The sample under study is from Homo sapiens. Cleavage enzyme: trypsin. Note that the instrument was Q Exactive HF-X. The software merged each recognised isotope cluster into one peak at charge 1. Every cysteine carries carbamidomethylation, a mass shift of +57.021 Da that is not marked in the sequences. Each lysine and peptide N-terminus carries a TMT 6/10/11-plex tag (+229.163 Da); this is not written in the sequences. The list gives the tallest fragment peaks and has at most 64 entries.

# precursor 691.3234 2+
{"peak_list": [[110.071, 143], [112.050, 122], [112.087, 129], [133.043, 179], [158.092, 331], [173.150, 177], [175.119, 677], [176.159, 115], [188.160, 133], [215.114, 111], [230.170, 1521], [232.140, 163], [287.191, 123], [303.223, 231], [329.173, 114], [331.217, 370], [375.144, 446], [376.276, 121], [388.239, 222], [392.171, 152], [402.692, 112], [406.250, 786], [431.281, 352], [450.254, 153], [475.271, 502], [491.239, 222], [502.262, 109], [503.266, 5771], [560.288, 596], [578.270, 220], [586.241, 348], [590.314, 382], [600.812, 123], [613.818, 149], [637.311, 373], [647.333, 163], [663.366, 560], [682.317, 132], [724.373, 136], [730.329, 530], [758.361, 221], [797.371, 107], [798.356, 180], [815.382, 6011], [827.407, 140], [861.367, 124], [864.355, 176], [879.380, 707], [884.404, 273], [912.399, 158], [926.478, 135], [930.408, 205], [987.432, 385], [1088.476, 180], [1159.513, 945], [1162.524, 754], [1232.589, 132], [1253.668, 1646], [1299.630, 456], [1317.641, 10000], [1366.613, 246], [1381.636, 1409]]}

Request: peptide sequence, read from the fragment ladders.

The neutral mass calculated from the precursor m/z 691.3234 and charge 2+ is 1380.632 Da.

y ions read from the C-terminal end; the starting point is water plus a proton (19.018):
y1 175.119: +156.101 = R
y2 232.140: +57.021 = G
y3 392.171: +160.031 = C(+57.02)
y4 491.239: +99.068 = V
y5 578.270: +87.031 = S
y(n) 879.380: +301.110 = a gap consistent with D + W
Subtracting the last y ion from MH+: 502.26 = a gap consistent with C(+57.02) + L/I, or S + W, after taking off the terminal +229.16

b series, read from the N-terminus, beginning at a proton (1.007):
b1 331.217: +330.210 = T with the terminal +229.16
b2 388.239: +57.022 = G
b3 503.266: +115.027 = tentatively D
b4 560.288: +57.022 = G

From b 560.288, y 578.270 and the neutral mass: 244.09 = a gap consistent with D + E, or M(+15.99) + P

From these steps alone: TG[115.027]G[244.09]SVCGR.

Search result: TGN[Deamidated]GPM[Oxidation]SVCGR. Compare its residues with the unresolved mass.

N[Deamidated] accounts for the 115.027 gap (calc. 115.027).
PM[Oxidation] accounts for the 244.09 gap (calc. 244.088).
Calculated mass 1380.633 Da; observed 1380.632 Da.

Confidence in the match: highly likely
Fragment assignments:
112.087	R-NH3 immonium
133.043	C(cam) immonium
158.092	y1-NH3
175.119	y1
215.114	y2-NH3
230.170	tag ion
232.140	y2
303.223	a1
331.217	b1
375.144	y3-NH3
388.239	b2
392.171	y3
475.271	a3
491.239	y4
503.266	b3
560.288	b4
578.270	y5
682.317	parent-H2O^2
758.361	y7-CH4SO
815.382	y8-CH4SO
827.407	b7-CH4SO
861.367	y8-H2O
879.380	y8
926.478	b8-CH4SO
930.408	y9-CH4SO
987.432	y10-CH4SO
1381.636	parent